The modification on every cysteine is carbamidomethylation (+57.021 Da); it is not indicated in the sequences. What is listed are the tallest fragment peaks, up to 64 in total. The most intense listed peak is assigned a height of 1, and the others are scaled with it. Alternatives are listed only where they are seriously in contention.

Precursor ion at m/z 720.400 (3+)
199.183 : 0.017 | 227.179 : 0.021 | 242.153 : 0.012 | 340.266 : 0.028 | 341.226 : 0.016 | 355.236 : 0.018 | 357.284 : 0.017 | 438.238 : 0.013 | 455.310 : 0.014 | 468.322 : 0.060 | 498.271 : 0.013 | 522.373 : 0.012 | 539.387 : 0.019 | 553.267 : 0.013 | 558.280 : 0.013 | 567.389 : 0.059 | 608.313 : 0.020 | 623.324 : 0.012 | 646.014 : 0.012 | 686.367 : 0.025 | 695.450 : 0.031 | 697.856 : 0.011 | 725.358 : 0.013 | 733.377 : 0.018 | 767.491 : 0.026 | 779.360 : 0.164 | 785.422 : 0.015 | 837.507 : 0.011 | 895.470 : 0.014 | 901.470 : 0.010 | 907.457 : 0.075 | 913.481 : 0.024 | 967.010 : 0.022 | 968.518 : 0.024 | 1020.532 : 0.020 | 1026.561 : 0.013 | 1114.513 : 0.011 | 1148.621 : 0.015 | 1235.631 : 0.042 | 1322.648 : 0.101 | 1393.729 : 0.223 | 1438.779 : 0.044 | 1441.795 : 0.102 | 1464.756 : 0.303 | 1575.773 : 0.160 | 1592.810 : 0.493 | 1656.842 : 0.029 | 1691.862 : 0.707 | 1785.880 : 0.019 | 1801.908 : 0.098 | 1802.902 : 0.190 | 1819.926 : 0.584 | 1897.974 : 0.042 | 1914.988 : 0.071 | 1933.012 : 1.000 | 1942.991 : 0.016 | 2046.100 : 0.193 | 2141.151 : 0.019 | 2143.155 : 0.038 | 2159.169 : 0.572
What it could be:
1. LLLQVQAASSQIKPEDQYK (confidence 99%)
Chemical formula: C96H159N25O31
Calculated monoisotopic mass: 2158.1634 Da
Bonds covered: 13 of 18
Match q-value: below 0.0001
Measured neutral mass: 2158.178 Da
Identified fragments: 199.183 -> a2+, 227.179 -> b2+, 242.153 -> int(LQ), 340.266 -> b3+, 355.236 -> int(LLQ), 438.238 -> y3+, 468.322 -> b4+, 553.267 -> y4+, 567.389 -> b5+, 695.450 -> b6+, 779.360 -> y6+, 901.470 -> y16-H2O++, 907.457 -> y7+, 967.010 -> y17++, 1020.532 -> y8+, 1235.631 -> y10+, 1322.648 -> y11+, 1464.756 -> y13+, 1575.773 -> y14-NH3+, 1592.810 -> y14+, 1691.862 -> y15+, 1801.908 -> y16-H2O+, 1802.902 -> y16-NH3+, 1819.926 -> y16+, 1914.988 -> y17-H2O+, 1933.012 -> y17+, 2046.100 -> y18+, 2159.169 -> parent+

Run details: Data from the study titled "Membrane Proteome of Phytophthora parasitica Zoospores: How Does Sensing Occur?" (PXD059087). Sample source (organism): Phytophthora nicotianae. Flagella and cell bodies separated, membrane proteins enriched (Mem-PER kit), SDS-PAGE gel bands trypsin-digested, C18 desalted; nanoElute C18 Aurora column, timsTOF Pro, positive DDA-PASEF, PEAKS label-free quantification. The sample: material: zoospore flagella membrane fraction; time: zoospore stage; medium: V8 liquid medium, then 2% water agar for 7 days, zoospores released in water; extract: membrane-enriched (Mem-PER), SDS-PAGE gel band in-gel tryptic digest. The sample was digested using trypsin. The measurements were made on timsTOF Pro.